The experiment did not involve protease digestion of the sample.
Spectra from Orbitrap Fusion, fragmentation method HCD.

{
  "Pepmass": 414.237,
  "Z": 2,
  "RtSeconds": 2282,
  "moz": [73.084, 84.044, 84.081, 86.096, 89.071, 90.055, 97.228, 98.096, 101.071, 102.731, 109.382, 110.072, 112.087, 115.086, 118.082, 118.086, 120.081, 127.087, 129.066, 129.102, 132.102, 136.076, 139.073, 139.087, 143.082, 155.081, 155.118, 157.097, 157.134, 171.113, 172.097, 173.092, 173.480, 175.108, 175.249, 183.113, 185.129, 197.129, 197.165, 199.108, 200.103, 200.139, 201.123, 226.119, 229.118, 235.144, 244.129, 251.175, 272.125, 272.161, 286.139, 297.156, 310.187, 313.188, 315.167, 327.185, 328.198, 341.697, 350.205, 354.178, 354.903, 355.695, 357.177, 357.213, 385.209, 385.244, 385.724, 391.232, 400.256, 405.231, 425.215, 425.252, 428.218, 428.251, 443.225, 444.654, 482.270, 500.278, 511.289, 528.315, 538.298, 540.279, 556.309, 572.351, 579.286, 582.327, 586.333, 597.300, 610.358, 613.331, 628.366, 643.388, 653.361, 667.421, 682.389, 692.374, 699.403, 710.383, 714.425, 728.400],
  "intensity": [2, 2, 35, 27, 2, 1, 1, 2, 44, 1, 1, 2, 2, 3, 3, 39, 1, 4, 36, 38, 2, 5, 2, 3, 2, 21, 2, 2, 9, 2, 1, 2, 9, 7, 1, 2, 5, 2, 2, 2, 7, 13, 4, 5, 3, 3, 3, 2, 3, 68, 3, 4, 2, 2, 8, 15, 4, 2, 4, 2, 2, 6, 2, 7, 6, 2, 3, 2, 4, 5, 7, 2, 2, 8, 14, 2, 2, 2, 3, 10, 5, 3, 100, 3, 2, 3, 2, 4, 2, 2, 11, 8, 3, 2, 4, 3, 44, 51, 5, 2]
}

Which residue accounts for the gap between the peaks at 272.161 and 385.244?
Taking the difference yields 113.083, in agreement with leucine or isoleucine (L/I), residue mass 113.084.

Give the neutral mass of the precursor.
The calculation (m/z − 1.00728) × 2 returns 826.459 Da.

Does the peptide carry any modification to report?
Nope.

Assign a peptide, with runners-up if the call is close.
{"GAAKDLPGV": "99%"}

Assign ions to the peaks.
556.309 [b6] | 272.161 [y3] | 710.383 [b8] | 699.403 [y7] | 101.071 [a2] | 118.086 [y1] | 129.066 [b2] | 84.081 [imm K-NH3] | 86.096 [imm L/I] | 155.081 [int PG] | 327.185 [b7²⁺] | 443.225 [b5] | 200.139 [int AK] | 628.366 [y6] | 528.315 [a6] | 428.251 [int AKDL] | 315.167 [int AKD] | 357.213 [int KDL] | 425.215 [b5-H2O] | 175.108 [y2] | 200.103 [b3] | 355.695 [b8²⁺] | 538.298 [b6-H2O] | 405.231 [parent-H2O²⁺] | 328.198 [b4] | 350.205 [y7²⁺] | 201.123 [int DL-CO] | 127.087 [int PG-CO] | 682.389 [a8] | 244.129 [int KD] | 115.086 [int AA-CO] | 229.118 [int DL] | 653.361 [b7] | 692.374 [b8-H2O] | 385.724 [y8²⁺] | 385.244 [y4] | 157.097 [y2-H2O] | 610.358 [y6-H2O] | 310.187 [b4-H2O] | 143.082 [int AA]